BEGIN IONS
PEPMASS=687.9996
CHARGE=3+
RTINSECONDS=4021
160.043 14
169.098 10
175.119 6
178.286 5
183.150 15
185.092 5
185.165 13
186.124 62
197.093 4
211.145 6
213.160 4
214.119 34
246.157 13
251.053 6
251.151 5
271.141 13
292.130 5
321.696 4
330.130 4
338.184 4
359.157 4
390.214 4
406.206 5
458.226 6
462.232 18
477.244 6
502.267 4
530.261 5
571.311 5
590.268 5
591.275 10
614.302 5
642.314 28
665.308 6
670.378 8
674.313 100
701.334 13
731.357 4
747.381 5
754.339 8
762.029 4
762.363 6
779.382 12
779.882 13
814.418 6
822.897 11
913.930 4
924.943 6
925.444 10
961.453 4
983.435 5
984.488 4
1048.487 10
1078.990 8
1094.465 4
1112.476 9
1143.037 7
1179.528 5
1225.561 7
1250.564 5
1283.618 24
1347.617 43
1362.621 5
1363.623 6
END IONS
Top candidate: NVGFSPIPAMSM(ox)ISHASGSR
Reliability: 0.99
Matched intensity: 70%; Backbone bonds with an ion: 15 of 19; Order taken from the database: N1-V2, P6-I7, S17-S19
Fragment annotation: {"int. PA": 169.10, "y_1": 175.12, "int. PI-CO": 183.15, "int. SP": 185.09, "a_2": 186.12, "b_2-NH3": 197.09, "int. PI": 211.15, "b_2": 214.12, "b_3": 271.14, "int. GFS": 292.13, "int. ISH": 338.18, "y_4": 406.21, "y_5": 477.24, "y_11^2+": 590.27, "y_6": 614.30, "y_13-CH4SO^2+": 642.31, "y_13-H2O^2+": 665.31, "y_13^2+": 674.31, "y_7": 701.33, "y_15-CH4SO^2+": 747.38, "y_15^2+": 779.38, "y_15^2+ 13C": 779.88, "y_8": 814.42, "y_16^2+": 822.90, "y_18^2+": 924.94, "y_18^2+ 13C": 925.44, "y_9": 961.45, "y_10-CH4SO": 984.49, "y_10": 1048.49, "y_11": 1179.53, "y_12": 1250.56, "y_13-CH4SO": 1283.62, "y_13": 1347.62}

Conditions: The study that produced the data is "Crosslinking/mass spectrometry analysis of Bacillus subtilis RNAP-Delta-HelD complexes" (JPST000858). Experimental condition: organism: Bacillus subtilis; material: purified RNA polymerase complex; genotype: RNAP from helD and rpoE (delta) deletion strain; treatment: delta added; extract: unfractionated digest (10%). The protease here was trypsin. For these measurements the instrument was Orbitrap Fusion Lumos.